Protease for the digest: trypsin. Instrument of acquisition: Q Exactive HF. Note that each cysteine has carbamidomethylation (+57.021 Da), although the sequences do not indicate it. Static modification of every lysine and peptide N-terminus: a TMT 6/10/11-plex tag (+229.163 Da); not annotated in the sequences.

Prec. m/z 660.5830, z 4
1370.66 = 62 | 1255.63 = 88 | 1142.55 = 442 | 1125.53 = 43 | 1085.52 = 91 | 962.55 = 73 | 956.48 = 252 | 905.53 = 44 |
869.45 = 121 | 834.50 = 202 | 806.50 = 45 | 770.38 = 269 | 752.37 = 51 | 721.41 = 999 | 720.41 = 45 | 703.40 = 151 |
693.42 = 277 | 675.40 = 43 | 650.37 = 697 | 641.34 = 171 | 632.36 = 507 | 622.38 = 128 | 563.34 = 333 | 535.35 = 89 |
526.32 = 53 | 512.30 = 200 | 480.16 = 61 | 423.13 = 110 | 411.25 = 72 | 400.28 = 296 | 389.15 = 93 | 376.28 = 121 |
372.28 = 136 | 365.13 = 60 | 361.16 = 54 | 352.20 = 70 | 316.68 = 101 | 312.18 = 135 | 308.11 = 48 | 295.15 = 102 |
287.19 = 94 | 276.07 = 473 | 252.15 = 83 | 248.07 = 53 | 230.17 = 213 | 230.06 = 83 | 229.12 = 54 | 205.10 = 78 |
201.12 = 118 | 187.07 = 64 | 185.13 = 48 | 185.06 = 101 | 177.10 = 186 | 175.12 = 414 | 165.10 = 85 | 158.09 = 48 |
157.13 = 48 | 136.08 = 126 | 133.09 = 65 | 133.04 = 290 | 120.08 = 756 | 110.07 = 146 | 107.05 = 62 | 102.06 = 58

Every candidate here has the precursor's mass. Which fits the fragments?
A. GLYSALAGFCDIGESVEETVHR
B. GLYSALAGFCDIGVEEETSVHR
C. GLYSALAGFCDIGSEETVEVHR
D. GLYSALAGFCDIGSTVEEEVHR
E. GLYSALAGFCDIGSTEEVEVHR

Answer: A (GLYSALAGFCDIGESVEETVHR). Ion types: b and y; matched: 20 for A, 15 for B, 16 for C, 15 for D and 15 for E.

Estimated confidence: firm, 99%
Annotated peaks:
E immonium: 102.06
H immonium: 110.07
F immonium: 120.08
C(cam) immonium: 133.04
Y immonium: 136.08
internal AL-CO: 157.13
y_1-NH3: 158.09
y_1: 175.12
internal GF-CO: 177.10
internal AL: 185.13
internal GE: 187.07
internal TV: 201.12
internal GF: 205.10
internal DI: 229.12
cleaved tag: 230.17
internal CD-CO: 248.07
internal CD: 276.07
b_1: 287.19
y_2-NH3: 295.15
internal FC: 308.11
y_2: 312.18
internal GFC: 365.13
a_2: 372.28
internal CDI: 389.15
b_2: 400.28
y_3: 411.25
internal FCD: 423.13
internal GFCD: 480.16
y_4: 512.30
a_3: 535.35
b_3: 563.34
a_4: 622.38
b_4-H2O: 632.36
y_5: 641.34
b_4: 650.37
a_5: 693.42
b_5-H2O: 703.40
b_5: 721.41
y_6-H2O: 752.37
y_6: 770.38
a_6: 806.50
b_6: 834.50
y_7: 869.45
b_7: 905.53
y_8: 956.48
b_8: 962.55
y_9: 1085.52
y_10: 1142.55
y_11: 1255.63
y_12: 1370.66